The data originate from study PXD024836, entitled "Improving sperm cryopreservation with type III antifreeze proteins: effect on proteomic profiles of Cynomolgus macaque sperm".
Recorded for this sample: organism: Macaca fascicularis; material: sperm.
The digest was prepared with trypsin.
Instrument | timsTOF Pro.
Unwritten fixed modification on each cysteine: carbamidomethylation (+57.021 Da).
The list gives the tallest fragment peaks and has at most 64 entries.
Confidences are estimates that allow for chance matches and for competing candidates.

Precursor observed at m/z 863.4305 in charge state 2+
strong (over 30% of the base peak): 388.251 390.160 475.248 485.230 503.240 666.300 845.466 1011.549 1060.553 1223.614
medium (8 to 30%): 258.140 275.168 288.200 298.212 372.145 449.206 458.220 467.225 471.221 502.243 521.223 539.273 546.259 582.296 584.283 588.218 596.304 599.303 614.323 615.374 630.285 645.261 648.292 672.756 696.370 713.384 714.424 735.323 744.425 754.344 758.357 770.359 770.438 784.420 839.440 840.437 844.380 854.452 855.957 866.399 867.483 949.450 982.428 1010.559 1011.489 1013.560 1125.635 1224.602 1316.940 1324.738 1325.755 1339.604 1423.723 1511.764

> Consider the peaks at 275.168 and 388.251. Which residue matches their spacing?
The observed gap, 113.083, agrees with the residue mass of leucine or isoleucine (L/I), 113.084.

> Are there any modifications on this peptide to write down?
Modifications to report: none.

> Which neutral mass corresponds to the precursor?
The calculation (m/z − 1.00728) × 2 returns 1724.846 Da.

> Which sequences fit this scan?
SQSSIYSQTENLIAGK (confident, 99%)

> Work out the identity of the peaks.
275.168 -> y3, 388.251 -> y4, 615.374 -> y6, 845.466 -> y8, 1060.553 -> y10, 1223.614 -> y11, 1423.723 -> y13, 390.160 -> b4, 503.240 -> b5, 666.300 -> b6, 982.428 -> b9, 258.140 -> y3-NH3, 372.145 -> b4-H2O, 485.230 -> b5-H2O, 648.292 -> b6-H2O, 735.323 -> b7-H2O, 475.248 -> a5, 298.212 -> internal LIA, 458.220 -> internal TENL

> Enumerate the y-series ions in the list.
y3, y4, y6, y8, y10, y11 and y13.